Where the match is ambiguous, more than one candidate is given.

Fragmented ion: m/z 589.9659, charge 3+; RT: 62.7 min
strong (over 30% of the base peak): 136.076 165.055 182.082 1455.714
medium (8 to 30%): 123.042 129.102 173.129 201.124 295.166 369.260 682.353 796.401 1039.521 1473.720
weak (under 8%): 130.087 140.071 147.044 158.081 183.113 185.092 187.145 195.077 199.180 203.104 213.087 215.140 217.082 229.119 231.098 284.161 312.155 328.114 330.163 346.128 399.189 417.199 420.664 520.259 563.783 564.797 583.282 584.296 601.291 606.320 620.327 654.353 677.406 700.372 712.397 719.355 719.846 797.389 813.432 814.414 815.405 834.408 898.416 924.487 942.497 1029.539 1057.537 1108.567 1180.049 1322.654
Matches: {"ETDVRVNKDSLTDLY": "99%"}
Molecular formula: C75H122N20O29
Explained intensity: 68%
Cleavages seen: 9 of 14
Species: Homo sapiens
Precursor neutral mass: 1766.876 Da
Peak assignments:
mz,ion
136.076,imm(Y)
173.129,int(SL-CO)
182.082,y1
183.113,int(SL-H2O)
187.145,int(LT-CO)
201.124,int(SL)
203.104,a2
213.087,b2-H2O
215.140,int(LT)
217.082,int(TD)
229.119,int(DL)
231.098,b2
295.166,y2
328.114,b3-H2O
346.128,b3
399.189,b7-NH3(2+)
417.199,int(DSLT)
520.259,b9-H2O(2+)
563.783,b10-H2O(2+)
583.282,b5-H2O
584.296,y10(2+)
601.291,b5
606.320,y5-H2O
620.327,b11-H2O(2+)
682.353,b6-H2O
700.372,b6
796.401,b7-H2O
797.389,b7-NH3
814.414,b7
924.487,b8-H2O
942.497,b8
1029.539,a9
1039.521,b9-H2O
1057.537,b9
1455.714,b13-H2O
1473.720,b13

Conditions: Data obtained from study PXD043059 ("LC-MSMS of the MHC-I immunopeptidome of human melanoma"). Sample species: Homo sapiens. Sample details: extract: MHC class I immunoprecipitated peptides. No digest: the peptides were measured without adding a protease. Instrument of acquisition: orbitrap.